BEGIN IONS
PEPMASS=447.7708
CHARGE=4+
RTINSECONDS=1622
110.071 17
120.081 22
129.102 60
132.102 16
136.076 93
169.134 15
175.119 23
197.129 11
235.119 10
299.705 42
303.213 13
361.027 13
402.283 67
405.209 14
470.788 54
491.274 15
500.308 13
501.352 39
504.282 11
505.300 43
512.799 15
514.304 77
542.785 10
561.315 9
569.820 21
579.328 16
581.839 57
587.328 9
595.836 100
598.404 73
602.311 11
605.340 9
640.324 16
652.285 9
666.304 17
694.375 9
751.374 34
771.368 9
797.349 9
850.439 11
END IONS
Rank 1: GRKRLITDSYPVVKR - 0.99
Chemical formula: C79H138N26O21 | Monoisotopic mass: 1787.0530 Da | Mass error: +0.6 ppm | Intensity explained: 59% | Cleavages seen: 7 of 14 | Source protein: DNA polymerase delta subunit 4 (POLD4, Q9HCU8) | Order not shown by the fragments: G1-D8
Fragment matches:
imm. Y: 136.076
internal PV-CO: 169.134
y1+: 175.119
internal PV: 197.129
y5++: 299.705
y2+: 303.213
y3+: 402.283
b8++: 470.788
y4+: 501.352
b9-H2O++: 505.300
b9++: 514.304
b10-NH3++: 587.328
b10++: 595.836
y5+: 598.404

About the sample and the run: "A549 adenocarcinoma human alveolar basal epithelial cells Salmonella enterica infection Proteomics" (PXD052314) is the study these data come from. Species listed for the study: Escherichia coli and Homo sapiens. Sample conditions: strain: A549; material: cells. Proteolytic digestion was not part of the sample preparation. Mass spectrometer Orbitrap Exploris 480, fragmentation HCD.